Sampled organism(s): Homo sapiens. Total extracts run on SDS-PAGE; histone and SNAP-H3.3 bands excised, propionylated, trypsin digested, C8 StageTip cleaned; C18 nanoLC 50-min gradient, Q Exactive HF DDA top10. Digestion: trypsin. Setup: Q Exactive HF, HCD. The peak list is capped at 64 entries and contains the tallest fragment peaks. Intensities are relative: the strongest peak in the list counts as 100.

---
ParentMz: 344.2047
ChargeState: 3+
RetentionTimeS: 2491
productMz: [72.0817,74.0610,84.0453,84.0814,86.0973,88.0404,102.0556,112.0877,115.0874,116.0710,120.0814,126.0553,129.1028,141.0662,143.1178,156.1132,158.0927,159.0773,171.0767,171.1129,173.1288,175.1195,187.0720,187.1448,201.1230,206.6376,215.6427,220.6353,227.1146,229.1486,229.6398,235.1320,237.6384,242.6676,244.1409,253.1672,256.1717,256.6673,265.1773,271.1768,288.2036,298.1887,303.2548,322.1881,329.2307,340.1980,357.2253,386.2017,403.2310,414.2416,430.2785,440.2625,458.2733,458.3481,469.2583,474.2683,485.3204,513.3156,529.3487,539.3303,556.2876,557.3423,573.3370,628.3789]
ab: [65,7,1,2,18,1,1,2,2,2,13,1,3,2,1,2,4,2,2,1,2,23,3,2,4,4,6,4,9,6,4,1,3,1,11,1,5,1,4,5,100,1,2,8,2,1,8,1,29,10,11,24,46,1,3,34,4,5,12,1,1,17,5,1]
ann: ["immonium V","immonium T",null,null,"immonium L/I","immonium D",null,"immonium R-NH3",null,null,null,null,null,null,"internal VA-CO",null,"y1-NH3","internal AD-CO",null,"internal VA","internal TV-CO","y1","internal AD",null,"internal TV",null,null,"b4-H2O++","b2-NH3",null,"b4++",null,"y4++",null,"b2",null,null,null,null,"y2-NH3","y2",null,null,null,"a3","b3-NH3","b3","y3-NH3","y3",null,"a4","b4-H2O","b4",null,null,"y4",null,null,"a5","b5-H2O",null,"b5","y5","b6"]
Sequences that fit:
- SRLTVADIR (99%)
Mods: none
Share of listed intensity explained: 82%
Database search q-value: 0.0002
From protein: Glucose-6-phosphate 1-dehydrogenase (G6PD, P11413)